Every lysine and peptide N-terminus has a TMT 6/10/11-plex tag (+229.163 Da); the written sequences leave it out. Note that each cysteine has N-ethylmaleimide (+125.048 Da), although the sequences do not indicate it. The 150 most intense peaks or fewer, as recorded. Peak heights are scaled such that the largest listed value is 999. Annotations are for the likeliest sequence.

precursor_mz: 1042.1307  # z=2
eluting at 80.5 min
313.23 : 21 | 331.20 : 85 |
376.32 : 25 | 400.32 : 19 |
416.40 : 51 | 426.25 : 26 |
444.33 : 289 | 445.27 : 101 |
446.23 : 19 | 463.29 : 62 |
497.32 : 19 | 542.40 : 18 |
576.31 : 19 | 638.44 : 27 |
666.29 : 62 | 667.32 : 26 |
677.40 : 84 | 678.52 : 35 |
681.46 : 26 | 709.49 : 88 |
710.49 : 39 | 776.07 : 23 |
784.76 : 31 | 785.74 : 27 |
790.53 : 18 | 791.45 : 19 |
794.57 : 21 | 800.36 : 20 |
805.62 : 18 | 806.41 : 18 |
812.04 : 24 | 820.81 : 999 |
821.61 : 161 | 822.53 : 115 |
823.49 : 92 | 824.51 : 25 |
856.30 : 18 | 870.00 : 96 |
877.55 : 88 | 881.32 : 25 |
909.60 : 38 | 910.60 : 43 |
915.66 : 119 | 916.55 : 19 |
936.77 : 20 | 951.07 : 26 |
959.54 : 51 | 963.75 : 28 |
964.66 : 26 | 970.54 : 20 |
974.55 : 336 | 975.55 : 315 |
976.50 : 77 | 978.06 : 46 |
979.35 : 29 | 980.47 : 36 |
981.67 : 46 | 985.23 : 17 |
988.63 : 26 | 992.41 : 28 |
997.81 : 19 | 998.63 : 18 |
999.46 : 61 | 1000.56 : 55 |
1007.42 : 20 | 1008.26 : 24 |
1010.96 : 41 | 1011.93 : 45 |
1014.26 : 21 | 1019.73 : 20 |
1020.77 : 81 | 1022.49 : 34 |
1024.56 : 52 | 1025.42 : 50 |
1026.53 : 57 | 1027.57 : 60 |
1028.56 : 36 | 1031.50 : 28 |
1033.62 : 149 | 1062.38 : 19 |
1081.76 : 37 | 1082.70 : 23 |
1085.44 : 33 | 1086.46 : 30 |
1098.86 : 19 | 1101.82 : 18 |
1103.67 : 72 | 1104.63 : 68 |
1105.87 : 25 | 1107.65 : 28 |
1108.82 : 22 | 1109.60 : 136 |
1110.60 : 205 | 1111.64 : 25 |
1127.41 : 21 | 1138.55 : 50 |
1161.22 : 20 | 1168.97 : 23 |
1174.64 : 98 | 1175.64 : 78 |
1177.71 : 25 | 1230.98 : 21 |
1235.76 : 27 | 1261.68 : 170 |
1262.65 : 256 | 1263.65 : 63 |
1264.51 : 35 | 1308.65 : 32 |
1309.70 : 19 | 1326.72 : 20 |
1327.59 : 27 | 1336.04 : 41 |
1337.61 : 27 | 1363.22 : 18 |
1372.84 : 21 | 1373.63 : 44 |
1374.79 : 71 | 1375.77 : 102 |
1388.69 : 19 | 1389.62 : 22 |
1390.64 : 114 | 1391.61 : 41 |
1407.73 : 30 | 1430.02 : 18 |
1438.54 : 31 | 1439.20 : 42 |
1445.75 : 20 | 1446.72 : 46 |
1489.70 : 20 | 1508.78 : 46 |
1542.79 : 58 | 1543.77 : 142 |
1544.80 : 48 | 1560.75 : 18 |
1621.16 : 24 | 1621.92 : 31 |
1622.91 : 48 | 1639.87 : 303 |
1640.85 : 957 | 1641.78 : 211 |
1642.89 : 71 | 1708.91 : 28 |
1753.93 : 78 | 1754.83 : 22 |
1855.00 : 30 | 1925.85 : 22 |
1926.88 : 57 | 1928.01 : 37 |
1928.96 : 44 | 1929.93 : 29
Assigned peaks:
- y1, 376.32
- y2, 463.29
- y4, 677.40
- y5, 790.53
- y6, 877.55
- y7, 974.55
- y8, 1103.67
- y9, 1174.64
- y10, 1261.68
- y11, 1374.79
- y12, 1445.75
- y13, 1542.79
- y14, 1639.87
- y14++, 820.81
- b1, 331.20
- b2, 444.33
- b4, 638.44
- b5, 709.49
- b6, 822.53
- b7, 909.60
- b9, 1109.60
- y14-H2O, 1621.92
- y14-NH3, 1622.91
- b2-H2O, 426.25
- a5, 681.46
- a6, 794.57
- y4 iso1, 678.52
- b5 iso1, 710.49
- y9 iso1, 1175.64
Possible sequences: {"TLPPAISAEPSITLSK": "99%"}
Precursor error: +6.1 ppm
Bond coverage: 14 of 15
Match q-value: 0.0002
From protein: Protein LYRIC (Mtdh, Q80WJ7)
Location: 508-523
Taxon: Mus musculus
Order not fixed by the main ion series: T13-L14

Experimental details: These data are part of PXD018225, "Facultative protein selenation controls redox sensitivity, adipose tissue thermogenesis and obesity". The sample was prepared from Mus musculus. Tissue homogenized with TCEP and iodoacetamide or NEM alkylation, LysC/trypsin digestion, C18 SPE; nanoLC C18 180 min gradient, data-dependent MS/MS on Orbitrap (Fusion/Velos), some experiments with TMT SPS-MS3 quantitation. Proteins were cut into peptides with trypsin. The mass spectrometer used was LTQ Orbitrap Velos, with CID as the fragmentation method. Fragment tolerance: 0.5 m/z.